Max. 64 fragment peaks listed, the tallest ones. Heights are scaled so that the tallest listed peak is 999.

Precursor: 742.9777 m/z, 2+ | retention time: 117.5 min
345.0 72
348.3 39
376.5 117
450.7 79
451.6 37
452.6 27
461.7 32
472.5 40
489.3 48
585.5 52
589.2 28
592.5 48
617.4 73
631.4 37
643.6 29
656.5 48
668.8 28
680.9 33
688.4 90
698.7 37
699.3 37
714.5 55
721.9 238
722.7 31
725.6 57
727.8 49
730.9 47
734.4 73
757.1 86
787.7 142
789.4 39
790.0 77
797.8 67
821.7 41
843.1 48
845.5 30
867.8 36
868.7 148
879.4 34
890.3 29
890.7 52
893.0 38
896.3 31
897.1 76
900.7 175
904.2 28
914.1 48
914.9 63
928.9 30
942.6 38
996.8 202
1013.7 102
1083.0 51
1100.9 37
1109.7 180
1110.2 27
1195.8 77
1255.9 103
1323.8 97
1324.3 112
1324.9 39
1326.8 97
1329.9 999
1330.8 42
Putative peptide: [TMTpro]-ALQAVILSLPR
Estimated probability: 99%
Modifications: a TMTpro tag on the N-terminus
Theoretical neutral mass: 1483.9411 Da
Precursor error: -0.2 ppm
Intensity explained: 33%
Bond coverage: 8 of 10
Source protein: IQ motif and SEC7 domain-containing protein 3 (Iqsec3, Q3TES0)
Protein positions: 625-635
Cleavage: one end was not made by the enzyme
Order not fixed by the main ion series: L9-R11
Peak labels: a1+ (348.3); b1+ (376.5); y4+ (472.5); b2+ (489.3); y5+ (585.5); b3+ (617.4); b4+ (688.4); y6+ (698.7); b5+ (787.7); y7+ (797.8); y8+ (868.7); b6+ (900.7); y9+ or b7-NH3+ (996.8); b7+ (1013.7); b8-H2O+ (1083.0); b8+ (1100.9); y10+ (1109.7); b9-H2O+ (1195.8)

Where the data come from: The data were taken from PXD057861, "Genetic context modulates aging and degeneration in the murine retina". The sample analysed here came from Mus musculus. Cleavage enzyme: trypsin. Fragmentation: CID; instrument: Orbitrap Eclipse. MS2 resolution: low (0.5 m/z tolerance).